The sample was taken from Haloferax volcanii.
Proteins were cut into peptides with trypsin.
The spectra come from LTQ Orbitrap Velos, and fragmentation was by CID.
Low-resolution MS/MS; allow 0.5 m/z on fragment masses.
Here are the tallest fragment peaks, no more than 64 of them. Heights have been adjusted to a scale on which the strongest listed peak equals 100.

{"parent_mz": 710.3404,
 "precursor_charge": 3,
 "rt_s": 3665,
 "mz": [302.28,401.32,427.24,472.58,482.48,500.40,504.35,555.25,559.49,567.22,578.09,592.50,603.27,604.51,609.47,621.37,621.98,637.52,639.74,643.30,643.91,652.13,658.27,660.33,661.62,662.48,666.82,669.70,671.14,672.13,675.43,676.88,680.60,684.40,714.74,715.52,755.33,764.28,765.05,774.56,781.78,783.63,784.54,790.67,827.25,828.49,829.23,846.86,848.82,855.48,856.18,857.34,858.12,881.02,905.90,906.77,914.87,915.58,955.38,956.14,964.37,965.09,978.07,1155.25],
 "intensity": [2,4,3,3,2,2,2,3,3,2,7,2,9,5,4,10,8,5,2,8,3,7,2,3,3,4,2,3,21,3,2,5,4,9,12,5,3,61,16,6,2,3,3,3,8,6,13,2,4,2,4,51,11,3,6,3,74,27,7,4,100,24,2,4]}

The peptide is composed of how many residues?
21 residues long.

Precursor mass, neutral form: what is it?
The value is 2127.999 Da, the product of (m/z − 1.00728) and 3.

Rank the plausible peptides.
{"AMVDGEVSVSPLAVHHGHATD": "99%"}

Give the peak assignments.
500.40 (y5) | 637.52 (y6) | 774.56 (y7) | 578.09 (y11++) | 621.37 (y12++) | 671.14 (y13++) | 714.74 (y14++) | 764.28 (y15++) | 857.34 (y17++) | 914.87 (y18++) | 964.37 (y19++) | 643.30 (y19+++) | 302.28 (b3) | 603.27 (b6) | 482.48 (y5-H2O) | 684.40 (b7-H2O)

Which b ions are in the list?
b3 and b6.